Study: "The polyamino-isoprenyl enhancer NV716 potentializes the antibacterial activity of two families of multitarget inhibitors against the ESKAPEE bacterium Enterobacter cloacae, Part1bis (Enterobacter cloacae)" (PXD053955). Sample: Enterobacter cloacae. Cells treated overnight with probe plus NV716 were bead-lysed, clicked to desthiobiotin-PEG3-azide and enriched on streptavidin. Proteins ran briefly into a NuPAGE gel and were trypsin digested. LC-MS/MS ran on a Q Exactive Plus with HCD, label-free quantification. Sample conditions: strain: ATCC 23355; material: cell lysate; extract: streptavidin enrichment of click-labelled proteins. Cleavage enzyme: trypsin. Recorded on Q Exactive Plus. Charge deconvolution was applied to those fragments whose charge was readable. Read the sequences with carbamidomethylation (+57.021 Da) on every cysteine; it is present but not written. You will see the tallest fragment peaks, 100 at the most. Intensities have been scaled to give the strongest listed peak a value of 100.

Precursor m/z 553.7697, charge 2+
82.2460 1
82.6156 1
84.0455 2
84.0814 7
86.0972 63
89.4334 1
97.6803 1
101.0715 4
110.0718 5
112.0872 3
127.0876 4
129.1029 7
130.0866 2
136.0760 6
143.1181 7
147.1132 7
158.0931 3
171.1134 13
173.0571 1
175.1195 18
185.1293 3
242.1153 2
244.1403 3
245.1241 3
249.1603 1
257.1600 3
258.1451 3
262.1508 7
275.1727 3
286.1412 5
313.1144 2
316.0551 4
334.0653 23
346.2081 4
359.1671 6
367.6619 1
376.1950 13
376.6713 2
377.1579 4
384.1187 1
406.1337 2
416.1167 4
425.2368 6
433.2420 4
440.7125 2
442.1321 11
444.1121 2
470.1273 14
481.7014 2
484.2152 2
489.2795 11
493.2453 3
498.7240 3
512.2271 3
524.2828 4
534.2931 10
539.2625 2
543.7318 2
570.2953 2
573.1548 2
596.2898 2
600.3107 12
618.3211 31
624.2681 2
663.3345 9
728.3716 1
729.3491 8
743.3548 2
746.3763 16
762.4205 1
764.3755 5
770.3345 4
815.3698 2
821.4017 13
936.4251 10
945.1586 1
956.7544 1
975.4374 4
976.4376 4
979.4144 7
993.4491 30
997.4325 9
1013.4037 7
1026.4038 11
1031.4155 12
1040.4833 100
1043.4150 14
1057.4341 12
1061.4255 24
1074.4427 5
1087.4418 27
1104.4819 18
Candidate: LGDGTETSAQK [confident, 99%]
Mods: none | Calculated mass: 1105.5251 Da | Mass error: -0.3 ppm | Order taken from the database: none
Marked peaks: 147.11 (y_1), 275.17 (y_2), 346.21 (y_3), 433.24 (y_4), 534.29 (y_5), 663.33 (y_6), 764.38 (y_7), 821.40 (y_8), 936.43 (y_9), 993.45 (y_10), 171.11 (b_2), 286.14 (b_3), 129.10 (y_1-H2O), 130.09 (y_1-NH3), 257.16 (y_2-H2O), 746.38 (y_7-H2O), 975.44 (y_10-H2O), 976.44 (y_10-NH3), 143.12 (a_2), 258.15 (a_3), 84.05 (E-H2O immonium), 84.08 (K-NH3 immonium), 86.10 (L/I immonium), 101.07 (Q immonium)